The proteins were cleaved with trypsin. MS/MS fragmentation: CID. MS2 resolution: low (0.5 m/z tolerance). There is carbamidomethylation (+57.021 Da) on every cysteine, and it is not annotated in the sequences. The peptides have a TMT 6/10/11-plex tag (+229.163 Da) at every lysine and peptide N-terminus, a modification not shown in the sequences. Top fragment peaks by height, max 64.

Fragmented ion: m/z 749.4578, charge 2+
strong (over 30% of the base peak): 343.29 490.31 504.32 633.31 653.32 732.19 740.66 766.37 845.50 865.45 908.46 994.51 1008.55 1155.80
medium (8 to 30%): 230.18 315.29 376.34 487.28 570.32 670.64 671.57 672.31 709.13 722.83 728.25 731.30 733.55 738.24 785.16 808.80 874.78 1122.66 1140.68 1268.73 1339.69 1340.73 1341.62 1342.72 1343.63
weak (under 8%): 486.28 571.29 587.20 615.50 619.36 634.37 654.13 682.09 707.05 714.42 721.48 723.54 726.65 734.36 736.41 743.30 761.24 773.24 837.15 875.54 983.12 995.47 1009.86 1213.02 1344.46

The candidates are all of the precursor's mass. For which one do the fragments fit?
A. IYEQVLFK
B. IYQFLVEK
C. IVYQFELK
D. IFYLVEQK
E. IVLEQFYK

D. Ion matches (b and y): 4 for A, 5 for B, 6 for C, 14 for D and 4 for E.

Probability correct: 99%
What each peak is: 315.29 -> a1, 343.29 -> b1, 376.34 -> y1, 486.28 -> y2-H2O, 487.28 -> y2-NH3, 490.31 -> b2, 504.32 -> y2, 633.31 -> y3, 634.37 -> y3 iso1, 653.32 -> b3, 654.13 -> b3 iso1, 714.42 -> y4-H2O, 740.66 -> parent-H2O++, 766.37 -> b4, 845.50 -> y5, 865.45 -> b5, 994.51 -> b6, 995.47 -> b6 iso1, 1008.55 -> y6, 1122.66 -> b7, 1155.80 -> y7